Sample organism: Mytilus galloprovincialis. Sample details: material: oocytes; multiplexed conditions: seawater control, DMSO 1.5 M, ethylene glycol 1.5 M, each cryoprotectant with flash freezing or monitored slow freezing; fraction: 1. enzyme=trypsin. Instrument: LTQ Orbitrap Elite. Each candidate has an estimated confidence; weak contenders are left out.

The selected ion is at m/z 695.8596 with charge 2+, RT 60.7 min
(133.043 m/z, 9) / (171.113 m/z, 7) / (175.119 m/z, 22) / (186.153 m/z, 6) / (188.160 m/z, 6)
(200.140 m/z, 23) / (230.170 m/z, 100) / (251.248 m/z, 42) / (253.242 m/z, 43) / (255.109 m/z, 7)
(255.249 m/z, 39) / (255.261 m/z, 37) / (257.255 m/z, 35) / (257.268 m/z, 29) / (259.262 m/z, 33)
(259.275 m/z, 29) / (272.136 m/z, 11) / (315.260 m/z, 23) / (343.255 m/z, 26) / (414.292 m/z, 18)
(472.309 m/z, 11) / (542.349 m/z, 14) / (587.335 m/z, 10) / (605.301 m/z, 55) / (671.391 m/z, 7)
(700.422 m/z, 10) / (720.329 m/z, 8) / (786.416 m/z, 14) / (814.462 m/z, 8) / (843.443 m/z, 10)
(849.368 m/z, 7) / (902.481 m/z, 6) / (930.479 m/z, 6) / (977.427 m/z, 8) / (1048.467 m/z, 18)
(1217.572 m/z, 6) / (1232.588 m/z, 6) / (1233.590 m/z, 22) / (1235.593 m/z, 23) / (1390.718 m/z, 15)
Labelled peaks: 175.119: y1; 230.170: intact tag; 272.136: y2-NH3; 315.260: a1; 343.255: b1; 414.292: b2; 542.349: b3; 605.301: y6; 671.391: b4; 720.329: y7; 786.416: b5; 843.443: b6; 849.368: y8; 902.481: a7; 930.479: b7; 977.427: y9; 1048.467: y10; 1390.718: precursor
Match: [TMT6plex]-LAQEDGSATNR (confidence 0.99)
Mods: a TMT 6/10/11-plex tag on the N-terminus | Bond coverage: 8 of 10 | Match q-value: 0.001 | Neutral mass: 1389.705 Da